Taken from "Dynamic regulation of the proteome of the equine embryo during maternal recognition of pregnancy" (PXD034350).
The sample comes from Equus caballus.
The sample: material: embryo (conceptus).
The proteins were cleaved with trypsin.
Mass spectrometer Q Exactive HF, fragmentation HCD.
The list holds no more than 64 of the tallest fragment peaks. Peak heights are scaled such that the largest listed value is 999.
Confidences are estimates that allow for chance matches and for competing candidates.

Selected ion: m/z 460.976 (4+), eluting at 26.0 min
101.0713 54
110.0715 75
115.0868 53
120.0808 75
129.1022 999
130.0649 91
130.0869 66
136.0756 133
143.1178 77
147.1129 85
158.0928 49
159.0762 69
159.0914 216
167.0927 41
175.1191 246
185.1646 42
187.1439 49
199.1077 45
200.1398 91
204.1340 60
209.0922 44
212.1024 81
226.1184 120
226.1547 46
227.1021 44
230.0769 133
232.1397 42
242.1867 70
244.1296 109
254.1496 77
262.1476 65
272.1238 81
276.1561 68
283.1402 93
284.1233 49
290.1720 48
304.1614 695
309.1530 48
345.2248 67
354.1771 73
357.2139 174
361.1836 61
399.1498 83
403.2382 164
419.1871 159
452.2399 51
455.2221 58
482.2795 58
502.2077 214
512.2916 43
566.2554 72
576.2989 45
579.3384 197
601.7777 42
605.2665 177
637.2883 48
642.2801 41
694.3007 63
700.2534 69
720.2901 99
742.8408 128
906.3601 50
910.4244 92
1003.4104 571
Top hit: IKDPNAAKPE[Carbamidomethyl]DWDER 80%; IKDPNAAKPED[Carbamidomethyl]WDER 10%
The doubt is over which residue is modified.
Ion assignments (first sequence): 158.0928: y1-NH3+ | 159.0914: imm(W) | 175.1191: y1+ | 200.1398: internal AK | 212.1024: internal PN | 226.1547: internal KP | 242.1867: b2+ | 244.1296: internal KD | 283.1402: internal PNA | 284.1233: internal PE[Carbamidomethyl] | 304.1614: y2+ | 354.1771: internal PNAA | 357.2139: b3+ | 399.1498: internal PE[Carbamidomethyl]D | 419.1871: y3+ | 455.2221: internal KDPN | 502.2077: y7++ | 566.2554: y8++ | 601.7777: y9++ | 605.2665: y4+ | 637.2883: y10++ | 700.2534: internal PE[Carbamidomethyl]DWD | 720.2901: y5+ | 742.8408: y12++ | 906.3601: y6+ | 1003.4104: y7+